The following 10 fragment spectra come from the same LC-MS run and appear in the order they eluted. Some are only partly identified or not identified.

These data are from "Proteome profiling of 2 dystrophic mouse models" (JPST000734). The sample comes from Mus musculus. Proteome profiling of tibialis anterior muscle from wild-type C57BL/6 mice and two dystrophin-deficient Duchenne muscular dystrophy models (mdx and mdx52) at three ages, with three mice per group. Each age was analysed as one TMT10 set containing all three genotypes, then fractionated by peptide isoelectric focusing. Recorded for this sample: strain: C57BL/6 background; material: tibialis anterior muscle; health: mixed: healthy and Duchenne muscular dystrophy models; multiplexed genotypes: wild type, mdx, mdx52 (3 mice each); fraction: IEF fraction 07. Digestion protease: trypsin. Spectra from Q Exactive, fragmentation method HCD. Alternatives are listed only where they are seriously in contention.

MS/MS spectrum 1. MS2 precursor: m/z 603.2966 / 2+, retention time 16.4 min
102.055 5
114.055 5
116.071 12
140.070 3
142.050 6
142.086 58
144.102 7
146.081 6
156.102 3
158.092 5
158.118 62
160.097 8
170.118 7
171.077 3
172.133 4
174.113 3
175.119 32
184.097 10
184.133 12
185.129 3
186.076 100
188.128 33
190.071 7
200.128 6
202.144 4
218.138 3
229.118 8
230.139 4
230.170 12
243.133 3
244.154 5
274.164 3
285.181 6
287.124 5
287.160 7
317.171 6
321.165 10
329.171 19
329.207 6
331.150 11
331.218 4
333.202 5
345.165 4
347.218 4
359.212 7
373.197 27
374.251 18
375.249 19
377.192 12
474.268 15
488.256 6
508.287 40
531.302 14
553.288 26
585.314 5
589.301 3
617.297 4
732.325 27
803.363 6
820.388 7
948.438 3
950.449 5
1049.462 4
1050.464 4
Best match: (tmt)-EEEDAK(succ)R, probability 0.40
Neutral mass: 1204.579 Da
Peak labels:
- 175.119: y1
- 474.268: y3
- 359.212: b1
- 488.256: b2
- 617.297: b3
- 732.325: b4
- 803.363: b5
- 158.092: y1-NH3
- 331.218: a1
- 102.055: Imm-E
- 230.170: cleaved tag

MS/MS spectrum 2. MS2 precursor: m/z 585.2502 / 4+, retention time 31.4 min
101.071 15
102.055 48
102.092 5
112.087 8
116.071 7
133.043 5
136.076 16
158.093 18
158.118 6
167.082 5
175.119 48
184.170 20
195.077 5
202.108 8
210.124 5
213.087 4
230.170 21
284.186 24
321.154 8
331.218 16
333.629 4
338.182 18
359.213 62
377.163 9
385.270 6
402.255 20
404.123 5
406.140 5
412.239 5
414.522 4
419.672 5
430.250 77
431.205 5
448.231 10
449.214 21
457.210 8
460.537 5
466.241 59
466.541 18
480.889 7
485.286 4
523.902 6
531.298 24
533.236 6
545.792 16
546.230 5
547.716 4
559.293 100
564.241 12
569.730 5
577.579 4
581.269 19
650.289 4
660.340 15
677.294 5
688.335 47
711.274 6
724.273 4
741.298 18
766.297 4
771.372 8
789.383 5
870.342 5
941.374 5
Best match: unassigned
Neutral mass: 2336.972 Da

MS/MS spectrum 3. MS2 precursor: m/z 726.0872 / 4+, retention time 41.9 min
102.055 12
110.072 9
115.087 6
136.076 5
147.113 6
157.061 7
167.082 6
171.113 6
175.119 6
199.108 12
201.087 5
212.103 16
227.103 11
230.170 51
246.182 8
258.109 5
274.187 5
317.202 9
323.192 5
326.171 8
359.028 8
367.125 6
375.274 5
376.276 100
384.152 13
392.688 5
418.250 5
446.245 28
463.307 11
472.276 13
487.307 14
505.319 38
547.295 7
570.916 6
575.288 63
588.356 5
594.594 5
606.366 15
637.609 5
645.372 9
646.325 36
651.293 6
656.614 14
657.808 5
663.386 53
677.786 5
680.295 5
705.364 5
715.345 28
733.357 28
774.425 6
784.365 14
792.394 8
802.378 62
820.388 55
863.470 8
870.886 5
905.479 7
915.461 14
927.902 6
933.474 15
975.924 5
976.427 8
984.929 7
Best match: (tmt)-SEEASSLPNGDVAGEAEGAAEGTEK(tmt) with a calcium ion in place of two protons (+37.947 Da); the site is not settled, probability 0.90
Neutral mass: 2900.320 Da
Peak labels:
- 376.276: y1
- 505.319: y2
- 606.366: y3
- 663.386: y4
- 863.470: y6
- 984.929: y18^2+
- 317.202: b1
- 446.245: b2
- 575.288: b3
- 646.325: b4
- 733.357: b5
- 820.388: b6
- 933.474: b7
- 487.307: y2-H2O
- 588.356: y3-H2O
- 645.372: y4-H2O
- 323.192: y4-H2O^2+
- 774.425: y5-H2O
- 784.365: y14-H2O^2+
- 927.902: y17-NH3^2+
- 975.924: y18-H2O^2+
- 976.427: y18-NH3^2+
- 715.345: b5-H2O
- 802.378: b6-H2O
- 915.461: b7-H2O
- 418.250: a2
- 547.295: a3
- 705.364: a5
- 792.394: a6
- 905.479: a7
- 171.113: int(VA)
- 201.087: int(EA)
- 212.103: int(PN)
- 258.109: int(AEG)
- 384.152: int(PNGD)
- 102.055: Imm-E
- 230.170: cleaved tag

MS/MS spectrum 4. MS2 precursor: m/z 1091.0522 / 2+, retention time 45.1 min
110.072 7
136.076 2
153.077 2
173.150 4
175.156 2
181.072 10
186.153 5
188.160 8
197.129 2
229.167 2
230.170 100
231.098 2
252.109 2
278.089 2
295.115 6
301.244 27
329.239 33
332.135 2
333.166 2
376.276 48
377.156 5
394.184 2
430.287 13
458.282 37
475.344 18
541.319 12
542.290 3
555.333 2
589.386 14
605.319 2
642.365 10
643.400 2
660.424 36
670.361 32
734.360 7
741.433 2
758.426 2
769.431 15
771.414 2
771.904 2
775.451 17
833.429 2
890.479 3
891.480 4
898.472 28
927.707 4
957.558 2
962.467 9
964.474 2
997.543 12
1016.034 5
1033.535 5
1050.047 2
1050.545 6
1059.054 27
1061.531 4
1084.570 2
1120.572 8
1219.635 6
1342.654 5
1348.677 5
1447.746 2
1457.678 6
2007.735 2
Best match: (tmt)-VEM(ox)EVEVSE(me)DDANVK(tmt), probability 0.90
Chemical formula: C86[13C]8H155N19[15N]2O35S | Share of listed intensity explained: 83% | Neutral mass: 2180.090 Da
Peak labels:
- 376.276: y1
- 475.344: y2
- 589.386: y3
- 660.424: y4
- 775.451: y5
- 890.479: y6
- 1033.535: y7
- 1120.572: y8
- 1219.635: y9
- 1348.677: y10
- 1447.746: y11
- 329.239: b1
- 458.282: b2
- 605.319: b3
- 734.360: b4
- 833.429: b5
- 962.467: b6
- 1061.531: b7
- 643.400: y4-NH3
- 758.426: y5-NH3
- 541.319: b3-CH4SO
- 670.361: b4-CH4SO
- 769.431: b5-CH4SO
- 898.472: b6-CH4SO
- 997.543: b7-CH4SO
- 1084.570: b8-CH4SO
- 1342.654: b10-CH4SO
- 1457.678: b11-CH4SO
- 301.244: a1
- 430.287: a2
- 1059.054: precursor-CH4SO^2+
- 231.098: int(SE(me))
- 230.170: cleaved tag

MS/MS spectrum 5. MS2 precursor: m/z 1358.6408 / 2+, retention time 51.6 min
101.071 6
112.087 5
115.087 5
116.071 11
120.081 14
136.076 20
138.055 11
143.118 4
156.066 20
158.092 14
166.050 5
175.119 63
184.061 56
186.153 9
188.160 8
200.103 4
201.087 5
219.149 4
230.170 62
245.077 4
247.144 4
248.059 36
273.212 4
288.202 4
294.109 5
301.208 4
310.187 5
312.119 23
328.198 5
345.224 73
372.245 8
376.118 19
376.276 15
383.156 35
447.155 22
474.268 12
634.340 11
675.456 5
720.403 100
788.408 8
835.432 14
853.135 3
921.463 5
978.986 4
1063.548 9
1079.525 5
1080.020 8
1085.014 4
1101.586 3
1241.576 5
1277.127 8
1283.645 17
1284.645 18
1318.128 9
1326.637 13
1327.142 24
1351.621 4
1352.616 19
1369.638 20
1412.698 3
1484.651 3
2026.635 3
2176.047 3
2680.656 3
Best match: (tmt)-M(ox)QAISNNK(succ)DQGGYEDFVEGLR, probability 0.40
Neutral mass: 2715.267 Da
Peak labels:
- 175.119: y1
- 288.202: y2
- 345.224: y3
- 474.268: y4
- 720.403: y6
- 835.432: y7
- 1241.576: y11
- 1369.638: y12
- 1484.651: y13
- 158.092: y1-NH3
- 328.198: y3-NH3
- 1351.621: y12-H2O
- 1352.616: y12-NH3
- 1283.645: b9-CH4SO
- 1326.637: precursor-CH4SO^2+
- 101.071: Imm-Q
- 112.087: Imm-R-NH3
- 120.081: Imm-F
- 136.076: Imm-Y
- 230.170: cleaved tag
- 1284.645: b9-CH4SO isotope
- 1327.142: precursor-CH4SO^2+ isotope

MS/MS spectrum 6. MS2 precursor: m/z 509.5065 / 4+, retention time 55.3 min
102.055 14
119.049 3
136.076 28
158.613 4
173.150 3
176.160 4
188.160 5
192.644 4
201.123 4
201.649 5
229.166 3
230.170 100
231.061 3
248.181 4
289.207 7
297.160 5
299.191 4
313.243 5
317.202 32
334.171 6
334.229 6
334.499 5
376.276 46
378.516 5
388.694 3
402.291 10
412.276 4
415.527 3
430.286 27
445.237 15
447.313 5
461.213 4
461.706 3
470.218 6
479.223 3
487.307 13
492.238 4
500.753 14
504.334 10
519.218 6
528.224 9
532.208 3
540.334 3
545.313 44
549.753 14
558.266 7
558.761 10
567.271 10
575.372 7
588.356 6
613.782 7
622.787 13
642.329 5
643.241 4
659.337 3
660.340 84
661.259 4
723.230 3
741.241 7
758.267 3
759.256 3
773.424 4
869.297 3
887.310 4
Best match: no reliable match
Neutral mass: 2033.997 Da

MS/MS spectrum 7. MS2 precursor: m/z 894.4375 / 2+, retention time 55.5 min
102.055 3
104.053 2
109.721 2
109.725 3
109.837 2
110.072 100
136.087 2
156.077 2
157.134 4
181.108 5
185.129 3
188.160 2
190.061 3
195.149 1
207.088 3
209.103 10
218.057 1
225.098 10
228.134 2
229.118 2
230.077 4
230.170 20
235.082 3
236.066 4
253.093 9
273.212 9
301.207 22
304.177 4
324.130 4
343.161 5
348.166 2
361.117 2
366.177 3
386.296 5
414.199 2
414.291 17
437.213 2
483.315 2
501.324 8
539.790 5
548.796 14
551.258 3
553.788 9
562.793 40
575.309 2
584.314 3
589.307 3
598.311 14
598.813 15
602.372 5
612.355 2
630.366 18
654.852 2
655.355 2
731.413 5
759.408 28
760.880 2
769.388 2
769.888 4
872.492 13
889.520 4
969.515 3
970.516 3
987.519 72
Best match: (tmt)-AISEELDHALNDMT, probability 0.99
Chemical formula: C72[13C]4H123N18[15N]O28S | Share of listed intensity explained: 88% | Neutral mass: 1786.860 Da
Peak labels:
- 301.207: b1
- 414.291: b2
- 501.324: b3
- 630.366: b4
- 759.408: b5
- 872.492: b6
- 987.519: b7
- 562.793: b8^2+
- 598.311: b9^2+
- 654.852: b10^2+
- 769.388: b12^2+
- 102.055: y1-H2O
- 483.315: b3-H2O
- 612.355: b4-H2O
- 969.515: b7-H2O
- 553.788: b8-H2O^2+
- 589.307: b9-H2O^2+
- 760.880: b12-NH3^2+
- 273.212: a1
- 386.296: a2
- 602.372: a4
- 731.413: a5
- 157.134: int(AL-CO)
- 181.108: int(HA-CO)
- 185.129: int(AL)
- 209.103: int(HA)
- 225.098: int(DH-CO)
- 228.134: int(LN)
- 229.118: int(LD)
- 230.077: int(ND)
- 253.093: int(DH)
- 324.130: int(DHA)
- 343.161: int(LND)
- 361.117: int(NDM)
- 366.177: int(LDH)
- 414.199: int(ALND)
- 437.213: int(LDHA)
- 104.053: Imm-M
- 110.072: Imm-H
- 230.170: cleaved tag
- 598.813: b9^2+ isotope
- 655.355: b10^2+ isotope
- 970.516: b7-H2O isotope

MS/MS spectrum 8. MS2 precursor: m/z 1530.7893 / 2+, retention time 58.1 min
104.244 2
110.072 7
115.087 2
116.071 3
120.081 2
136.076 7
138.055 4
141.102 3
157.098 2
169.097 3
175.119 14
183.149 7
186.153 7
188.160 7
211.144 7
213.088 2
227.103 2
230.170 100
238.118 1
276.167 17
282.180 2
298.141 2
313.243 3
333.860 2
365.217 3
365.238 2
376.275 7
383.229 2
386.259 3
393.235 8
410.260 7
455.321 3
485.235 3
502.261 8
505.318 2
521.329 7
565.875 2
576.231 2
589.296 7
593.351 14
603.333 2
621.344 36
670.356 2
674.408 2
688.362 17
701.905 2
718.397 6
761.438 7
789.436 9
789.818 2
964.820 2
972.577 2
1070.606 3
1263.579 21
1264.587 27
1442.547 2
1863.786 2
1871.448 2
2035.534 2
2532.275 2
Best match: (tmt)-YK(succ)PAPLATLPSTLDPAEYDVSPETR, probability 0.40
Neutral mass: 3059.564 Da
Peak labels:
- 175.119: y1
- 276.167: y2
- 502.261: y4
- 589.296: y5
- 688.362: y6
- 1263.579: y11
- 393.235: b1
- 621.344: b2
- 718.397: b3
- 789.436: b4
- 1070.606: b7
- 485.235: y4-NH3
- 670.356: y6-H2O
- 603.333: b2-H2O
- 365.238: a1
- 593.351: a2
- 761.438: a4
- 141.102: int(PA-CO)
- 169.097: int(PA)
- 183.149: int(PL-CO)
- 211.144: int(PL)
- 213.088: int(DP)
- 227.103: int(PE)
- 282.180: int(APL)
- 298.141: int(PAE)
- 383.229: int(PLAT)
- 576.231: int(PAEYD)
- 136.076: Imm-Y
- 230.170: cleaved tag
- 1264.587: y11 isotope

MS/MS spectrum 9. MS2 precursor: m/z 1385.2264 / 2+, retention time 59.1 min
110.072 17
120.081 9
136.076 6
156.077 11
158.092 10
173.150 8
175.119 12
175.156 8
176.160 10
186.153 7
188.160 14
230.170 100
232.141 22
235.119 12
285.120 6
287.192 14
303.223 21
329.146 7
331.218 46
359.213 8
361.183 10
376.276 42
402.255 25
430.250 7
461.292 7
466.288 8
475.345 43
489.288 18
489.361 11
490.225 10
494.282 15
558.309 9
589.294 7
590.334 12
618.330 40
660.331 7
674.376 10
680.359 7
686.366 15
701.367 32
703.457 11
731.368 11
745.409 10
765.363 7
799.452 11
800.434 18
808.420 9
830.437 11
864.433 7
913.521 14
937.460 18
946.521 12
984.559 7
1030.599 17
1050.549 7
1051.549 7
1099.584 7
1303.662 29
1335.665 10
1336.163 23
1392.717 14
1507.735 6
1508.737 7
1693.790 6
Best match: (tmt)-TYWQELIDLNTGESADIDVK(tmt) via the M+1 peak, probability 0.90
Chemical formula: C118[13C]8H196N26[15N]2O41 | Share of listed intensity explained: 36% | Neutral mass: 2768.438 Da (M+1 peak)
Peak labels:
- 376.276: y1
- 475.345: y2
- 703.457: y4
- 331.218: b1
- 494.282: b2
- 680.359: b3
- 808.420: b4
- 937.460: b5
- 1050.549: b6
- 303.223: a1
- 466.288: a2
- 136.076: Imm-Y
- 230.170: cleaved tag
- 1051.549: b6 isotope

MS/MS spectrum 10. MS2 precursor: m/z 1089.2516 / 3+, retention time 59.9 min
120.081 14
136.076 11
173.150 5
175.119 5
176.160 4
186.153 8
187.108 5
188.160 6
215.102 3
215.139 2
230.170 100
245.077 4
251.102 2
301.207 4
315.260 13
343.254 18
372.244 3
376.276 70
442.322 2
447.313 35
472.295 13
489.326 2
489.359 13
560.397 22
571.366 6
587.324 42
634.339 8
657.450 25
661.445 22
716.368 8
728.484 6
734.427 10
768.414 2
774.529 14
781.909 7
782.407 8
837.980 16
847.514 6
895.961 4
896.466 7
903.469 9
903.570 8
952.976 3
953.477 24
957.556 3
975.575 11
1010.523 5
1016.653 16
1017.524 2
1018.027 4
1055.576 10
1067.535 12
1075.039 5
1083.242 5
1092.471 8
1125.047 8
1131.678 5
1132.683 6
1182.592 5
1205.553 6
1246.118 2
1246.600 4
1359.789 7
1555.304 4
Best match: (tmt)-LEDEC(cam)SELK(tmt)K(succ)DIDDLELTLAK(tmt) via the M+1 peak, probability 0.90
Chemical formula: C133[13C]12H241N28[15N]3O50S | Share of listed intensity explained: 68% | Neutral mass: 3264.733 Da (M+1 peak)
Peak labels:
- 376.276: y1
- 447.313: y2
- 560.397: y3
- 661.445: y4
- 774.529: y5
- 903.570: y6
- 1016.653: y7
- 1131.678: y8
- 1359.789: y10
- 343.254: b1
- 472.295: b2
- 587.324: b3
- 716.368: b4
- 1092.471: b7
- 1205.553: b8
- 781.909: b9^2+
- 895.961: b10^2+
- 953.477: b11^2+
- 1067.535: b13^2+
- 1125.047: b14^2+
- 1246.118: b16^2+
- 315.260: a1
- 1083.242: precursor-NH3^3+
- 215.139: int(LT)
- 245.077: int(ED)
- 230.170: cleaved tag
- 782.407: b9^2+ isotope
- 896.466: b10^2+ isotope
- 1132.683: y8 isotope